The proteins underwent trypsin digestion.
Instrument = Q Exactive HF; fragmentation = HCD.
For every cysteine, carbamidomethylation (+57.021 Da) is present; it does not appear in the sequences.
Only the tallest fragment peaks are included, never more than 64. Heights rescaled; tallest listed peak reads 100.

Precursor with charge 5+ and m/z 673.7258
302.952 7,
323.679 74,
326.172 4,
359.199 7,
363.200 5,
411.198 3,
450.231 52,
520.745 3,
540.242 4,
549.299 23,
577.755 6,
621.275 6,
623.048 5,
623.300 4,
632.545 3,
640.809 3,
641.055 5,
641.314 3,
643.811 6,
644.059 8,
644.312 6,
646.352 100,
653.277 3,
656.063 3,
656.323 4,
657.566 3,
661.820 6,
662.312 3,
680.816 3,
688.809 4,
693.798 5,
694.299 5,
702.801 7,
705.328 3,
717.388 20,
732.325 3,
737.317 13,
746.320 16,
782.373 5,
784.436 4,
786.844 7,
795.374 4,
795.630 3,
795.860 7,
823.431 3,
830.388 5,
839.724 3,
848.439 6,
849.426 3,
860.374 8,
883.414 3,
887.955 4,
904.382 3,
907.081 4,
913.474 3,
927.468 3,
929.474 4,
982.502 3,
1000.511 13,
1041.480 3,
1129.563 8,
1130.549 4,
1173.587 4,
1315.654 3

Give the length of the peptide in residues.
Number of residues: 30.

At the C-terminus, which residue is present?
R, that is, arginine.

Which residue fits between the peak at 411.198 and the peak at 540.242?
Gap 129.044: glutamate (E), residue mass 129.043.

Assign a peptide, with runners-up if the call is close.
SVSHENKEQDSYSVESEKKPEVMAPVSSTR
How sure: 0.99
Other possibilities: nothing close

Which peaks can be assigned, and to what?
323.679 -> y(6)++ | 326.172 -> internal PEV | 359.199 -> y(7)++ | 363.200 -> y(3) | 411.198 -> b(4) | 450.231 -> y(4) | 540.242 -> b(5) | 549.299 -> y(5) | 577.755 -> b(10)++ | 621.275 -> b(11)++ | 646.352 -> y(6) | 656.323 -> y(29)^5 | 693.798 -> b(12)-H2O++ | 694.299 -> b(12)-NH3++ | 702.801 -> b(12)++ | 717.388 -> y(7) | 737.317 -> b(13)-H2O++ | 746.320 -> b(13)++ | 782.373 -> b(7) | 786.844 -> b(14)-H2O++ | 795.860 -> b(14)++ | 823.431 -> y(15)++ | 839.724 -> b(22)+++ | 848.439 -> y(8) | 860.374 -> b(15)++ | 883.414 -> b(23)+++ | 887.955 -> y(16)++ | 907.081 -> b(24)+++ | 929.474 -> y(9)-H2O | 1173.587 -> y(11)